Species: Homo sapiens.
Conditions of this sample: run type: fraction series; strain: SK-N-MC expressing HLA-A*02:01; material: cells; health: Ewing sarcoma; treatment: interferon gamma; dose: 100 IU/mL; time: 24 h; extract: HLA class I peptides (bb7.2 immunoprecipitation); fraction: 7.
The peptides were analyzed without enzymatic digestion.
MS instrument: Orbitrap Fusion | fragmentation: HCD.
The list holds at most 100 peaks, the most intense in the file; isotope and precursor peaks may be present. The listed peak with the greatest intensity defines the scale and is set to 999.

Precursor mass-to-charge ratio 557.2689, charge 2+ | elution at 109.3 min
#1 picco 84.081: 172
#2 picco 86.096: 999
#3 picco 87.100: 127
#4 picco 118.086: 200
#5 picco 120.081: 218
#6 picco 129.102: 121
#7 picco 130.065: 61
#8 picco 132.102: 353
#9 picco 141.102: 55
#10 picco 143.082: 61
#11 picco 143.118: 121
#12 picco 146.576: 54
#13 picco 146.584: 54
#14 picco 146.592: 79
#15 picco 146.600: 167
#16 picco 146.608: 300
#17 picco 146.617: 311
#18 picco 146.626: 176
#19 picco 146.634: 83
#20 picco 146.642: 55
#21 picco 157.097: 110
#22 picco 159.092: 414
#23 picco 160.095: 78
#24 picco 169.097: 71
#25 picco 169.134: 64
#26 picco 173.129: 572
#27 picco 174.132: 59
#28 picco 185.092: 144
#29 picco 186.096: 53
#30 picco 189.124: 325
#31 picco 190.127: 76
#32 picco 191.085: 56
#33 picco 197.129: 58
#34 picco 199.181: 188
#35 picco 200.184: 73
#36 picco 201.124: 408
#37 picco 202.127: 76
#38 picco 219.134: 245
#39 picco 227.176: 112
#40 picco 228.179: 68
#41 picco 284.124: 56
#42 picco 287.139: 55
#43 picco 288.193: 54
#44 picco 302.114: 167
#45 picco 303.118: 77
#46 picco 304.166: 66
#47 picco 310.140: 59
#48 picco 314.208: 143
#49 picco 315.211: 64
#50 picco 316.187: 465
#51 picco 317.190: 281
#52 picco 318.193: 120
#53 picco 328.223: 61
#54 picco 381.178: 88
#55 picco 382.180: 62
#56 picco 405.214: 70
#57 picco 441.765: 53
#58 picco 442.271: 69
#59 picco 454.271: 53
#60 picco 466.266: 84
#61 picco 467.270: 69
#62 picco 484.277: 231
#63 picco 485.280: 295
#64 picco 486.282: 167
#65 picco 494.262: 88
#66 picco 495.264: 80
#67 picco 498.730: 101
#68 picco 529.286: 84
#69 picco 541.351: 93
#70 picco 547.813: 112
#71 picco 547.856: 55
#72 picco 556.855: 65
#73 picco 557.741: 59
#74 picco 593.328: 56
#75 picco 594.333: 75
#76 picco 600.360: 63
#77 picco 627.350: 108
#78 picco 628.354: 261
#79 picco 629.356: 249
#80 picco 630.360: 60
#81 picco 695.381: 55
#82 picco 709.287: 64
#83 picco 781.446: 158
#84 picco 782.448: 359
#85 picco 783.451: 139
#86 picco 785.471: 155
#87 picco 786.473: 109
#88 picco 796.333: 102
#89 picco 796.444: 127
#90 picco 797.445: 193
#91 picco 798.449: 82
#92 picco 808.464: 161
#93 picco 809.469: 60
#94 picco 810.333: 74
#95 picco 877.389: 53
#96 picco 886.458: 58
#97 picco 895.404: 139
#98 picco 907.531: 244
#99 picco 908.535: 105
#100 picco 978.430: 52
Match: SIDWFM(ox)VTV (near certain, 99%)
Calculated monoisotopic mass: 1112.5212 Da; Error: +1.8 ppm; Share of listed intensity explained: 26%; Source protein: Placenta-specific protein 1 (PLAC1, Q9HBJ0); Order not fixed by the main ion series: S1-I2, D3-M6
Marked peaks:
86.096	L/I immonium
87.100	L/I immonium+i
118.086	y1
120.081	F immonium
159.092	W immonium
160.095	W immonium+i
173.129	a2
174.132	a2+i
201.124	b2
202.127	b2+i
219.134	y2
796.333	b6
877.389	b7-H2O
895.404	b7